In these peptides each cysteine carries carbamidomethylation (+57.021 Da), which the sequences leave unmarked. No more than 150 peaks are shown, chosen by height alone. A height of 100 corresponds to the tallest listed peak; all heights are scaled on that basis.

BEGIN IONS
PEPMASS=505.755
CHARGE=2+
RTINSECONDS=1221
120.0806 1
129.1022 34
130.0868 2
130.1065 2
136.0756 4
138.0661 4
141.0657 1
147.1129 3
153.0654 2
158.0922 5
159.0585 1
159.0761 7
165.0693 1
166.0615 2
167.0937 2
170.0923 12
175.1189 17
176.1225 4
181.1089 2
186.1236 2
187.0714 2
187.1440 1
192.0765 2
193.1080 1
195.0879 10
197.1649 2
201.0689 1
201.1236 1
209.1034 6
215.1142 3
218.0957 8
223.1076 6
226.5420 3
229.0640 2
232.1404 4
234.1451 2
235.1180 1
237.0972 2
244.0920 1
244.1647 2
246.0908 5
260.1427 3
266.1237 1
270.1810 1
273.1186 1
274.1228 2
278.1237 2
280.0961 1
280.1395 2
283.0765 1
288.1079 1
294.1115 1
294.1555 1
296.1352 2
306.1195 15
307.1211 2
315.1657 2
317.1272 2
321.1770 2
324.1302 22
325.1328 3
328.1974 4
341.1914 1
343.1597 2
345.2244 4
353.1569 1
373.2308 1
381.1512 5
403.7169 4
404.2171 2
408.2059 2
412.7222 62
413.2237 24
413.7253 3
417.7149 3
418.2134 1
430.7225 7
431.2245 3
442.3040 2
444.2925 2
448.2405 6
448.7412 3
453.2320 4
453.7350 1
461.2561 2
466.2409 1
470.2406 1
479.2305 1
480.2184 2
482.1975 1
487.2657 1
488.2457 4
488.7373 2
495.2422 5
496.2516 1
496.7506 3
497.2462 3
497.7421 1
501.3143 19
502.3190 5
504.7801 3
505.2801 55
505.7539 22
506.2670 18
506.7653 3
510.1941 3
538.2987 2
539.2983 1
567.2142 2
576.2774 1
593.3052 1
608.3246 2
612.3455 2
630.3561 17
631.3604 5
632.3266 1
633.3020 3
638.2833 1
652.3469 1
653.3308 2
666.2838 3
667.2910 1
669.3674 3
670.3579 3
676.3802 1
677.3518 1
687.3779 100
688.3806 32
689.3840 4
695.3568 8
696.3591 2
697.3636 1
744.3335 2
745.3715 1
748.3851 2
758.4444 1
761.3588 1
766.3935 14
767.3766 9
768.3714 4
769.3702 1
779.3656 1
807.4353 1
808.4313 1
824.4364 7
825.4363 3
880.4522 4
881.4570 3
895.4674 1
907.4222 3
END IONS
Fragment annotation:
- y1, 175.1189
- y2, 232.1404
- y3, 345.2244
- y4, 444.2925
- y5, 501.3143
- y6, 630.3561
- y7, 687.3779
- y8, 824.4364
- y8 2+, 412.7222
- y9, 895.4674
- y9 2+, 448.2405
- b2, 187.0714
- b3, 324.1302
- b4, 381.1512
- b5, 510.1941
- b6, 567.2142
- b7, 666.2838
- b8, 779.3656
- y1-NH3, 158.0922
- y2-NH3, 215.1142
- y3-NH3, 328.1974
- y6-H2O, 612.3455
- y7-H2O, 669.3674
- y7-NH3, 670.3579
- y8-H2O 2+, 403.7169
- b3-H2O, 306.1195
- b8-H2O, 761.3588
- a2, 159.0761
- a3, 296.1352
- a4, 353.1569
- a5, 482.1975
- parent-H2O 2+, 496.7506
- parent-NH3 2+, 497.2462
- parent 2+, 505.7539
- HG-CO internal, 167.0937
- AH-CO internal, 181.1089
- HG internal, 195.0879
- AH internal, 209.1034
- GEG internal, 244.0920
- AHG internal, 266.1237
- GVL internal, 270.1810
- GEGV internal, 343.1597
- y1 isotope, 176.1225
- b3-H2O isotope, 307.1211
- b3 isotope, 325.1328
- y8-H2O 2+ isotope, 404.2171
- y8 2+ isotope, 413.2237
- y8 2+ 2nd isotope, 413.7253
- y9 2+ isotope, 448.7412
- y5 isotope, 502.3190
- y6 isotope, 631.3604
- b7 isotope, 667.2910
- y7 isotope, 688.3806
- y7 2nd isotope, 689.3840
- y8 isotope, 825.4363
Peptide: DAHGEGVLGR (firm)
PTMs: none; Share of listed intensity explained: 59%; Bonds covered: 9 of 9; Source protein: 8-amino-7-ketopelargonate synthase (Ferpe_1636, H9UDV1); Protein positions: 210-219; Organism: Fervidobacterium pennivorans; Precursor neutral mass: 1009.495 Da; Termini: one end was not made by the enzyme; Order taken from the database: none

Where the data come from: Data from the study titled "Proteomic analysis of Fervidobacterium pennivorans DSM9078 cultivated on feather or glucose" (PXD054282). Taxonomy: Fervidobacterium pennivorans DSM 9078. Recorded for this sample: strain: DSM 9078; genome: CP003260. Proteolysis was carried out with trypsin. Mass spectrometer: Orbitrap Exploris 480.